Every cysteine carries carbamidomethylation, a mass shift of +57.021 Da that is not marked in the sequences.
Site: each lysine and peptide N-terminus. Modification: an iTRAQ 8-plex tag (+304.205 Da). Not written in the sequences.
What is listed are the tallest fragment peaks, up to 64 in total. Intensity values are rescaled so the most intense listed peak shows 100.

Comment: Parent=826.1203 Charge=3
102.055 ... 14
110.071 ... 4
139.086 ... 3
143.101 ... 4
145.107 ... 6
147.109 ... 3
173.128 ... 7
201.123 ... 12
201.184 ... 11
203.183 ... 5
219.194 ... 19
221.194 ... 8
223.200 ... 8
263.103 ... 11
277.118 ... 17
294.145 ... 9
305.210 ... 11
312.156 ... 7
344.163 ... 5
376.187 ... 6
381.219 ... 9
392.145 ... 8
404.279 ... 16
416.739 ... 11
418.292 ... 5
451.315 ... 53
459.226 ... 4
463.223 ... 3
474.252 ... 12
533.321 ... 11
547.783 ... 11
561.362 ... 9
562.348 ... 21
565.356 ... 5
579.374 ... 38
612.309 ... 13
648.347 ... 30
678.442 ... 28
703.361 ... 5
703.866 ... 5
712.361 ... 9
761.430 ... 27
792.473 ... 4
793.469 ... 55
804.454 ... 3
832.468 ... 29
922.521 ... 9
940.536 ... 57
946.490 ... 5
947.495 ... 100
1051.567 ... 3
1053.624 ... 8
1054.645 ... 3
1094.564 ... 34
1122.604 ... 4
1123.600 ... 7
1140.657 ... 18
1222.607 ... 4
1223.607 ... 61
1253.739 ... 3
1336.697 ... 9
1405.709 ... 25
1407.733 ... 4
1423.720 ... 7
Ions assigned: 451.315 (y1 +K), 579.374 (y2 +Q), 678.442 (y3 +V), 793.469 (y4 +D), 940.536 (y5 +F), 1053.624 (y6 +L), 1140.657 (y7 +S), 1253.739 (y8 +L), 404.279 (b1 +V), 533.321 (b2 +E), 648.347 (b3 +D), 761.430 (b4 +I), 832.468 (b5 +A), 947.495 (b6 +D), 1094.564 (b7 +F), 1223.607 (b8 +E), 1336.697 (b9 +L), 1423.720 (b10 +S), 561.362 (y2-H2O), 562.348 (y2-NH3), 922.521 (y5-H2O), 1405.709 (b10-H2O), 173.128 (int. LS-CO), 201.123 (int. LS), 263.103 (int. DF), 277.118 (int. FE), 376.187 (int. LFD), 392.145 (int. DFE), 102.055 (imm E), 305.210 (cleaved tag)
Candidate sequences: {"VEDIADFELSLFDVQK": "high, 99%"}
Formula: C99[13C]14H178N24[15N]2O35 | Precursor mass error: +1.3 ppm | Explained intensity: 77% | Cleavages seen: 15 of 15 | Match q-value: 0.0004 | Species: Phaeodactylum tricornutum | Precursor neutral mass: 2475.339 Da

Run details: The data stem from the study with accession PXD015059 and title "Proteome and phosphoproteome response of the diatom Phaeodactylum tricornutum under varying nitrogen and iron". The material is from Phaeodactylum tricornutum. Recorded for this sample: material: cells. The peptides come from proteins digested with trypsin. Note that the instrument was LTQ Orbitrap Velos.